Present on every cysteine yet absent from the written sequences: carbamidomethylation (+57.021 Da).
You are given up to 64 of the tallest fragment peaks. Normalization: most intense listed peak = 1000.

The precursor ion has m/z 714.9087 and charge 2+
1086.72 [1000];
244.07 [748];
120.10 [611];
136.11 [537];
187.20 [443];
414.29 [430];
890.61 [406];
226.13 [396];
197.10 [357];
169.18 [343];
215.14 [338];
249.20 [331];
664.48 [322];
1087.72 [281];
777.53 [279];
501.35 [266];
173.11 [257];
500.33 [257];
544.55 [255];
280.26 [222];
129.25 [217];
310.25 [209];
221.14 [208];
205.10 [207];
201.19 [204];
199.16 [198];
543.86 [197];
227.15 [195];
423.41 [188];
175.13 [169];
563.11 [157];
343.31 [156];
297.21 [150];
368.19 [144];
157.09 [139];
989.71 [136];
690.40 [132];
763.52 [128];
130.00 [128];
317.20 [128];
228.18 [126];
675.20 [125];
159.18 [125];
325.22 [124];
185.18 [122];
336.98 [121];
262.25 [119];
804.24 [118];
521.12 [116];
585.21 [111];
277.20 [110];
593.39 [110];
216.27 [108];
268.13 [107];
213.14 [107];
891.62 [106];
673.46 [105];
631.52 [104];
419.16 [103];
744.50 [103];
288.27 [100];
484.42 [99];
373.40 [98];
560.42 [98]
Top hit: ENVPVLIYSPGIK, probability 0.99
Formula: C67H109N15O19
Calculated mass: 1427.8024 Da
Mass error: +0.3 ppm
Intensity explained: 41%
Backbone bonds with an ion: 9 of 12
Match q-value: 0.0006
Precursor neutral mass: 1427.803 Da
Residues the ladder does not order: E1-N2, G11-K13
Interpreted peaks:
  129.25 y1-18
  136.11 immonium Y
  226.13 b2-18
  244.07 b2
  317.20 y3
  325.22 b3-18
  343.31 b3
  414.29 y4
  501.35 y5
  543.86 y10(2+)
  593.39 y11(2+)
  664.48 y6
  777.53 y7
  890.61 y8
  891.62 y8 isotope
  989.71 y9
  1086.72 y10
  1087.72 y10 isotope

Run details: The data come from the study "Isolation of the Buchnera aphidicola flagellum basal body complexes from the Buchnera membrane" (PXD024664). Species of origin: Buchnera aphidicola str. APS (Acyrthosiphon pisum). Experimental condition: strain: APS (symbiont of Acyrthosiphon pisum); material: Buchnera cells isolated from pea aphids; host: Acyrthosiphon pisum line LSR1, 4th instar. Digest: trypsin. Measurements were performed with Orbitrap Fusion as the instrument. Fragment m/z values are accurate only to about 0.5.